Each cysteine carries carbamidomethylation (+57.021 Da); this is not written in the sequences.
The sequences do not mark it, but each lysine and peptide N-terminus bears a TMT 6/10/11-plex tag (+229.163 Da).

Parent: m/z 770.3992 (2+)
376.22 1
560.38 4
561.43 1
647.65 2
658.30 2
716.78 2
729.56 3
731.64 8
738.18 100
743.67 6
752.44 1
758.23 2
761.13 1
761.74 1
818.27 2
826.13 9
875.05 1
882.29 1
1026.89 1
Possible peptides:
1) AQNDVM(+15.99)EMK (0.55)
2) AQNDVMEM(+15.99)K (0.30)
The fragments leave the site open.
Protein: B-cell receptor-associated protein 29 (BCAP29, Q9UHQ4); Precursor neutral mass: 1538.784 Da
Assignments for the first candidate:
376.22 1 y1
560.38 4 none
561.43 1 none
647.65 2 none
658.30 2 b4
716.78 2 none
729.56 3 a5
731.64 8 none
738.18 100 none
743.67 6 none
752.44 1 none
758.23 2 none
761.13 1 none
761.74 1 none
818.27 2 none
826.13 9 none
875.05 1 none
882.29 1 none
1026.89 1 none

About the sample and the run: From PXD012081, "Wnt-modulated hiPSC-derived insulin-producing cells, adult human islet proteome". Biological source: Homo sapiens. Conditions of this sample: run type: fraction series; material: hiPSC-derived pancreatic endocrine cells and adult pancreatic islets (mixed in TMT pool); extract: basic pH reversed-phase peptide fraction. Proteins were proteolysed with trypsin. Instrument: Orbitrap Fusion (fragmentation by CID). Fragment m/z values are accurate only to about 0.5.